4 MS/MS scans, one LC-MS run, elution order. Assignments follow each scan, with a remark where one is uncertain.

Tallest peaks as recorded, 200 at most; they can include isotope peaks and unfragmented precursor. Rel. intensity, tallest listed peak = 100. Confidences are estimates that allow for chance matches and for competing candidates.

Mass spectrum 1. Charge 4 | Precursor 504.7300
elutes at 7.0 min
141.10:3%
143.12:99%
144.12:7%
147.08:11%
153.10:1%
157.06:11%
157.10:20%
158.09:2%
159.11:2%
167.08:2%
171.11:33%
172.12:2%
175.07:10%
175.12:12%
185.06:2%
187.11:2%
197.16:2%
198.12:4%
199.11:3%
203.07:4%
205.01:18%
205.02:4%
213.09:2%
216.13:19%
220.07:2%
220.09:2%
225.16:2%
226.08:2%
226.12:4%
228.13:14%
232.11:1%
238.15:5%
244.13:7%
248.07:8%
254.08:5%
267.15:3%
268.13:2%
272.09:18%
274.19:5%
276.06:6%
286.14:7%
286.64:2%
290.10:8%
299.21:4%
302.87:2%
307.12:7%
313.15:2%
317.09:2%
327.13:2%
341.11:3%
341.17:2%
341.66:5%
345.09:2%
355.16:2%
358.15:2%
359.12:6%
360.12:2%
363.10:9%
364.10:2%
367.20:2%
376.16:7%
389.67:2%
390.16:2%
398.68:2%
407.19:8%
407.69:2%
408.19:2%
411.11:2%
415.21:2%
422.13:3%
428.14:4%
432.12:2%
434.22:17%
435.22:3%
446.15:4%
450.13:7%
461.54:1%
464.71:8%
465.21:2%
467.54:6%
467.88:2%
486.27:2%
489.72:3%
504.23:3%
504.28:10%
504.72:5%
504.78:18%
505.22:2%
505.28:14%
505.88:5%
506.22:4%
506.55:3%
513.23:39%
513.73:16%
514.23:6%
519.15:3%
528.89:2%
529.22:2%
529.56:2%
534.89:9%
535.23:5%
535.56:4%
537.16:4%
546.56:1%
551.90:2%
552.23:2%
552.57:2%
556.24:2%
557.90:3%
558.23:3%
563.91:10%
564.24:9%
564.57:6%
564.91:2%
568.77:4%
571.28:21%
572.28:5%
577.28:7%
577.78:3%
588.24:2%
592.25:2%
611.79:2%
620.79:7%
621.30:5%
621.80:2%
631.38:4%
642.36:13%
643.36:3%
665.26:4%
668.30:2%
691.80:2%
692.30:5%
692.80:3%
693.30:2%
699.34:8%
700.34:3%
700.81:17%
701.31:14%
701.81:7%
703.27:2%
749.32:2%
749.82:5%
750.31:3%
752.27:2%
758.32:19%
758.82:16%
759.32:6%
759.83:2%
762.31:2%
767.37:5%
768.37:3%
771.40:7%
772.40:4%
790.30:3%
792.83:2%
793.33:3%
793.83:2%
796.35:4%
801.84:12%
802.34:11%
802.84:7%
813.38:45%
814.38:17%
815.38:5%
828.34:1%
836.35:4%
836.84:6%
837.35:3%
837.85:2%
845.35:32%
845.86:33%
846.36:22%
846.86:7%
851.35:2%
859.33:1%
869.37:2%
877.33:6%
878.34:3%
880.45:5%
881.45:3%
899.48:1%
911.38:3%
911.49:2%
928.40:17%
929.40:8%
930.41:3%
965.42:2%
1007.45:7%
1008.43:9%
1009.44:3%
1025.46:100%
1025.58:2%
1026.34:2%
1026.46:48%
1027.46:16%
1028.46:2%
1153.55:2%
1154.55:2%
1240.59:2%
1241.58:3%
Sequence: not identified
Observed mass: 2014.891 Da

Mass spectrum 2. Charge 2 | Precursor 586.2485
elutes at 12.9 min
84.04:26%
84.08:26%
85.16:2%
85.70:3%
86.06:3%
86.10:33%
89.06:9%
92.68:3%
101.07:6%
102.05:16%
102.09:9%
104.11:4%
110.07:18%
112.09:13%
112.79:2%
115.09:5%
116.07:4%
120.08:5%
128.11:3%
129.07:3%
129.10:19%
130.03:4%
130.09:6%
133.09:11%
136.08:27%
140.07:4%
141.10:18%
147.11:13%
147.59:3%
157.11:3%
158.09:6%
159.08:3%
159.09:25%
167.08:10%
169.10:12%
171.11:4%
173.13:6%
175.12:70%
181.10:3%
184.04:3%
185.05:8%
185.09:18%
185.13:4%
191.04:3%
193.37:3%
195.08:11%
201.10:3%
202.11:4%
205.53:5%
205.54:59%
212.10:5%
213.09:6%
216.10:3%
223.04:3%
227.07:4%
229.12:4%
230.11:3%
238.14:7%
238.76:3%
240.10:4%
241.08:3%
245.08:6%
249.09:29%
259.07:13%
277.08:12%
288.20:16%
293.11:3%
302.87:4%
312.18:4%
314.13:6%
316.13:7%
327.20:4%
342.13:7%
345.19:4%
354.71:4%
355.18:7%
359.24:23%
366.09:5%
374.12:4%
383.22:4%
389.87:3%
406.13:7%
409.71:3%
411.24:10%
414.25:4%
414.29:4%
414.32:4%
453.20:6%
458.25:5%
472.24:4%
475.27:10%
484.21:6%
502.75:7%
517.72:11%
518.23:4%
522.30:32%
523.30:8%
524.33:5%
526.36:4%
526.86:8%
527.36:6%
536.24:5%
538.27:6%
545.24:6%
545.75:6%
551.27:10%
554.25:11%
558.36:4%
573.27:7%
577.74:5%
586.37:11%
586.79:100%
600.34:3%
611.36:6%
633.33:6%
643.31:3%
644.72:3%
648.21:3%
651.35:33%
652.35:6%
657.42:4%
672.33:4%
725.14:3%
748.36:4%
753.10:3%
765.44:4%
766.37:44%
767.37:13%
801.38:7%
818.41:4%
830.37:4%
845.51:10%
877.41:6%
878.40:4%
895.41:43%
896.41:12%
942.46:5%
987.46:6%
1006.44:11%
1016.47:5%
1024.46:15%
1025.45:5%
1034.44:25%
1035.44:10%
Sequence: M[Oxidation]EQ[Deamidated]DEYALR [99%]
Monoisotopic mass: 1170.4863 Da
Precursor error: -3.3 ppm
Observed mass: 1170.482 Da
Order not shown by the fragments: none
Fragment matches: 84.04 = imm E-H2O; 86.10 = imm L/I; 102.05 = imm E; 112.09 = imm R-NH3; 136.08 = imm Y; 157.11 = y1-H2O; 158.09 = y1-NH3; 175.12 = y1; 213.09 = b2-CH4SO; 249.09 = a2; 259.07 = b2-H2O; 277.08 = b2; 288.20 = y2; 342.13 = b3-CH4SO; 359.24 = y3; 374.12 = int. EQ[Deamidated]D; 406.13 = b3; 522.30 = y4; 523.30 = y4 13C; 554.25 = prec-CH4SO^2+; 577.74 = prec-NH3^2+; 633.33 = y5-H2O; 651.35 = y5; 652.35 = y5 13C; 748.36 = y6-H2O; 766.37 = y6; 767.37 = y6 13C; 877.41 = y7-H2O; 878.40 = y7-H2O 13C; 895.41 = y7; 896.41 = y7 13C; 1006.44 = y8-H2O; 1024.46 = y8; 1025.45 = y8 13C

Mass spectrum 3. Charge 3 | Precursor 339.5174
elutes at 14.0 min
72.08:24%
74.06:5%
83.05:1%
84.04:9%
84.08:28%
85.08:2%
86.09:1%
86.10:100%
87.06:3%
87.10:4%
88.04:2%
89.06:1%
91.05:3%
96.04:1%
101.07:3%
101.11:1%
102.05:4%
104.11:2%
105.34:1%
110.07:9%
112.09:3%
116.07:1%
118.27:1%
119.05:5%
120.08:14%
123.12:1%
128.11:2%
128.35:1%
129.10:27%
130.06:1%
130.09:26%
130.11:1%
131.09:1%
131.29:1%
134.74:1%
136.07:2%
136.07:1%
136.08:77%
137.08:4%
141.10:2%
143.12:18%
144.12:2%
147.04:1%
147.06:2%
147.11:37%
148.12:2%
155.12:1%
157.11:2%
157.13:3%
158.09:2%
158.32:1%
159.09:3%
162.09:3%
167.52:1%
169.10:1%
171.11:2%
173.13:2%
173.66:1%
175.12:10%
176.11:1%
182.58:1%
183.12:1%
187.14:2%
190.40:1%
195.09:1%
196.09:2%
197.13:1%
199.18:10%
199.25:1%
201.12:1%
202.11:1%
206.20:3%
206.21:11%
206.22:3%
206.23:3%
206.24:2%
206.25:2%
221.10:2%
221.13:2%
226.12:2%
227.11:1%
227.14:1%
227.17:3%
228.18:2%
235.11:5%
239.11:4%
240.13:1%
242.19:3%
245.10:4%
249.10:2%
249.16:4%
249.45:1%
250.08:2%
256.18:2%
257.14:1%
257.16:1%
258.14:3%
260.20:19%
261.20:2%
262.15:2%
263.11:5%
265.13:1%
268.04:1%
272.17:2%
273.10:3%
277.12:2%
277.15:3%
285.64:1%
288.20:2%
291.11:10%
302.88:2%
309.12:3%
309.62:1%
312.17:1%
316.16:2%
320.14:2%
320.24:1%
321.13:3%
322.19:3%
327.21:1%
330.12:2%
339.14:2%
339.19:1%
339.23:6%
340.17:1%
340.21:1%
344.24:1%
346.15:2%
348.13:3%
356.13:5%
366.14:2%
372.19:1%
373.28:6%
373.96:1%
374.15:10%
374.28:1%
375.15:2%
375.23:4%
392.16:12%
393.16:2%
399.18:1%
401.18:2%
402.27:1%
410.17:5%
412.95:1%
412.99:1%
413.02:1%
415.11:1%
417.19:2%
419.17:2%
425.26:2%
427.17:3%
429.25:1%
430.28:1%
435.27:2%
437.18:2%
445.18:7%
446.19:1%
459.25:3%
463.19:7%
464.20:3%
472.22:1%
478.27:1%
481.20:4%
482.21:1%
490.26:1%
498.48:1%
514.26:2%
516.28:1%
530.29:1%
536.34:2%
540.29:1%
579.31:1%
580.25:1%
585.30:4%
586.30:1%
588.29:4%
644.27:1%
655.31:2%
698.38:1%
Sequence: [Acetyl]-EHTAYLIK [80%]
Observed mass: 1015.530 Da
Fragment matches: 74.06 = y1^2+; 84.04 = imm E-H2O; 84.08 = imm K-NH3; 85.08 = imm K-NH3 13C; 86.10 = imm L/I; 87.10 = imm L/I 13C; 101.11 = imm K; 102.05 = imm E; 110.07 = imm H; 129.10 = y1-H2O; 130.09 = y1-NH3; 130.11 = y1-H2O 13C; 131.09 = y1-NH3 13C; 136.08 = imm Y; 137.08 = imm Y 13C; 147.11 = y1; 148.12 = y1 13C; 187.14 = y3^2+; 199.18 = int. LI-CO; 221.10 = int. HT-H2O; 227.17 = int. LI; 235.11 = int. AY; 239.11 = int. HT; 242.19 = y2-H2O; 249.16 = int. YL-CO; 260.20 = y2; 261.20 = y2 13C; 277.15 = int. YL; 291.11 = b2-H2O; 309.12 = b2; 373.28 = y3; 374.28 = y3 13C; 392.16 = b3-H2O; 393.16 = b3-H2O 13C; 410.17 = b3; 463.19 = b4-H2O; 464.20 = b4-H2O 13C; 481.20 = b4; 482.21 = b4 13C; 536.34 = y4; 644.27 = b5

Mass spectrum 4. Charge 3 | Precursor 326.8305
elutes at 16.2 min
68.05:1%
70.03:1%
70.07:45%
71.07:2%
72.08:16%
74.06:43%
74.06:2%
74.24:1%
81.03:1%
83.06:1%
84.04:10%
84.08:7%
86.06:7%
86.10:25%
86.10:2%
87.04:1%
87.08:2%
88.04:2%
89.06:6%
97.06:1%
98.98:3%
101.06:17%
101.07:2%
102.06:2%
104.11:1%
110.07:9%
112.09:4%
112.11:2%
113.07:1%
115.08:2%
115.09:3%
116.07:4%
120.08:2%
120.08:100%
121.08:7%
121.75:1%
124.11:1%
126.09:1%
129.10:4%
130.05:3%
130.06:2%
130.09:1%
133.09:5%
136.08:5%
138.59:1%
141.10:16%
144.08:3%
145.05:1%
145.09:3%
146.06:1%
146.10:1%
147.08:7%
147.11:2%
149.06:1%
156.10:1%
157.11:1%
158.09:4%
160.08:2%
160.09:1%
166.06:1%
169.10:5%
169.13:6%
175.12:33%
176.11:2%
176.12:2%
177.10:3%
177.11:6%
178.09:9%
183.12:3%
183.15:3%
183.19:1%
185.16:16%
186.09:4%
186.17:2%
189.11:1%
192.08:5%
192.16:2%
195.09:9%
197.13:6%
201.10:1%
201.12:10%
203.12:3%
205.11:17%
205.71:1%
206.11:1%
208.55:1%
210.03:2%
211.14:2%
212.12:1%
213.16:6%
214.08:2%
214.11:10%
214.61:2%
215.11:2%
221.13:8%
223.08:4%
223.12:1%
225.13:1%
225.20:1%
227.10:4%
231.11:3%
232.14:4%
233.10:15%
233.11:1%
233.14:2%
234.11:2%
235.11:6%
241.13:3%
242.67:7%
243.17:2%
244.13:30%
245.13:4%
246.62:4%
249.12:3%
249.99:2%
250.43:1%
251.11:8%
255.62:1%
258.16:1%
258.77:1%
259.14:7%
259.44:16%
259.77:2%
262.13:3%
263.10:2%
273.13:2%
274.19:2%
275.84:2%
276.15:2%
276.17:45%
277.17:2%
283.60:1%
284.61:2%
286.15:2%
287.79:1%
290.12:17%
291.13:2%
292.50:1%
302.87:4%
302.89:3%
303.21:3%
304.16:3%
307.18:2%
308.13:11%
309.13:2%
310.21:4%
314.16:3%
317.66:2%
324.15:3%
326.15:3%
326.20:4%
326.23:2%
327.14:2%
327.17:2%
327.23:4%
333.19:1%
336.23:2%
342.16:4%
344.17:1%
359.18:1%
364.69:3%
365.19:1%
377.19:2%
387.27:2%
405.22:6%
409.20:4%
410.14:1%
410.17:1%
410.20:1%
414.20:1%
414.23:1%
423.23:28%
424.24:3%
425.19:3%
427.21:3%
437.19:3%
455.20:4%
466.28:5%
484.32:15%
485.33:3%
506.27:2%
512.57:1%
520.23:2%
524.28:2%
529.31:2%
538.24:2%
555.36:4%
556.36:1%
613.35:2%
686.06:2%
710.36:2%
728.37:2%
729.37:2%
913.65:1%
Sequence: [Acetyl]-AHGFTFTR [90%]
Monoisotopic mass: 977.4719 Da
Precursor error: -2.3 ppm
Observed mass: 977.470 Da
Order not shown by the fragments: A1-H2
Fragment matches: 74.06 = imm T; 86.06 = a1; 110.07 = imm H; 112.09 = imm R-NH3; 120.08 = imm F; 121.08 = imm F 13C; 138.59 = y2^2+; 157.11 = y1-H2O; 158.09 = y1-NH3; 175.12 = y1; 176.12 = y1 13C; 203.12 = y3-H2O^2+; 212.12 = y3^2+; 223.12 = a2; 233.10 = b2-H2O; 234.11 = b2-H2O 13C; 251.11 = b2; 258.16 = y2-H2O; 259.14 = y2-NH3; 276.17 = y2; 277.17 = y2 13C; 290.12 = b3-H2O; 291.13 = b3-H2O 13C; 308.13 = b3; 309.13 = b3 13C; 342.16 = int. HGF; 364.69 = y6^2+; 365.19 = y6^2+ 13C; 405.22 = y3-H2O; 423.23 = y3; 424.24 = y3 13C; 427.21 = a4; 437.19 = b4-H2O; 455.20 = b4; 506.27 = y4-H2O; 524.28 = y4; 538.24 = b5-H2O; 710.36 = y6-H2O; 728.37 = y6; 729.37 = y6 13C

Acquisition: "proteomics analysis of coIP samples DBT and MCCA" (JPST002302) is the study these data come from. The sample was taken from Mus musculus. Conditions of this sample: genotype: wild type; treatment: anti-MCCA antibody pull-down. Digestion was done with trypsin. Acquisition: HCD on Q Exactive.